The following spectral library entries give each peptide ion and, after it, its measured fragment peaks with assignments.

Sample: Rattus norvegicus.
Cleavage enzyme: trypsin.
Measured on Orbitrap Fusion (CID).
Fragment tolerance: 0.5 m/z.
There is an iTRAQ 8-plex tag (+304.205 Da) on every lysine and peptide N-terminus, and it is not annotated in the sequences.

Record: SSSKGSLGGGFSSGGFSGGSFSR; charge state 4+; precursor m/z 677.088
349.18	13	?
409.23	23	y3
496.31	14	y4
553.25	30	y5
554.30	18	?
571.23	25	?
572.17	15	?
577.30	17	?
596.45	34	?
596.90	18	?
607.47	14	?
610.33	100	y6
611.40	17	y6 iso1
621.33	15	?
621.70	29	?
628.49	22	b7^2
655.25	16	?
658.49	19	?
660.87	28	?
661.50	50	?
663.58	13	?
664.03	17	?
664.38	30	?
664.75	21	?
668.08	59	?
668.47	87	?
668.93	25	?
669.36	17	?
691.21	27	?
693.50	38	?
693.95	29	?
697.33	49	y7
698.36	25	y7 iso1
699.35	86	?
699.77	86	?
700.28	20	?
712.45	36	?
712.76	18	?
713.11	24	?
718.32	15	?
718.76	17	?
731.91	16	?
737.39	17	?
737.73	26	?
738.16	15	?
766.22	30	?
766.69	28	?
787.40	28	b11^2
787.99	22	?
805.66	15	?
806.04	18	?
809.58	43	?
810.21	29	?
830.96	14	b12^2
844.56	33	y8
852.98	14	?
874.47	25	b13^2
902.44	14	?
903.02	27	b14^2
903.51	14	?
931.49	26	b15^2
932.02	35	?
932.48	29	?
958.45	13	y10
Estimated probability: 0.99